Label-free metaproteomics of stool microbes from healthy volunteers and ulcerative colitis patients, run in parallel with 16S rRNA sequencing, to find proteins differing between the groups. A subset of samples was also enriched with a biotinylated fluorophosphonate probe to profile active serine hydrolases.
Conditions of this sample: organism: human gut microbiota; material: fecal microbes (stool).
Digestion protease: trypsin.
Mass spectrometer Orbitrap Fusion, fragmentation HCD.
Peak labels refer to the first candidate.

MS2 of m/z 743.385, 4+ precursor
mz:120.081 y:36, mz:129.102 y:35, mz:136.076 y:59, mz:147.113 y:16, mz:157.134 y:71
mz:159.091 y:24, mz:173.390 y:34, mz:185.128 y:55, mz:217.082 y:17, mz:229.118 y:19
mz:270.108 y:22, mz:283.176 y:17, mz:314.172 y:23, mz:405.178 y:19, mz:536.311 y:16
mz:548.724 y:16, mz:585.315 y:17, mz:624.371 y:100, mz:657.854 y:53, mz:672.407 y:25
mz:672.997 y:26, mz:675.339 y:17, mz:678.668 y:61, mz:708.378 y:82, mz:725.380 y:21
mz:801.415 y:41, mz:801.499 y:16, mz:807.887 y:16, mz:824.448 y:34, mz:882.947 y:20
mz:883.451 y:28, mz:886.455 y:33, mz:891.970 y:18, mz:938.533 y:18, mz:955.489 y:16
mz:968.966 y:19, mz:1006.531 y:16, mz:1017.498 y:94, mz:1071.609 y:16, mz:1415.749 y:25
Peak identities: y6 (672.407), y10 (1071.609), y10++ (536.311), y13++ (657.854), y14 (1415.749), y14++ (708.378), y15++ (801.415), y16++ (882.947), y18++ (968.966), y19++ (1017.498), y19+++ (678.668), y25+++ (886.455), b2 (185.128), b3 (314.172), b7 (725.380), b8 (824.448), y11-NH3++ (585.315), a2 (157.134), int(EV) (229.118), int(PGD) (270.108), int(PGK) (283.176), int(PGKEVL) (624.371), Y immonium (136.076), W immonium (159.091), y16++ 13C (883.451)
Possible identities:
#1 ALEPGKEVLPGDYWTGADAAEKEIIAAR (fairly high)
Modified residues: none
Calculated monoisotopic mass: 2969.5135 Da
Matched intensity: 76%
Backbone bonds with an ion: 12 of 27
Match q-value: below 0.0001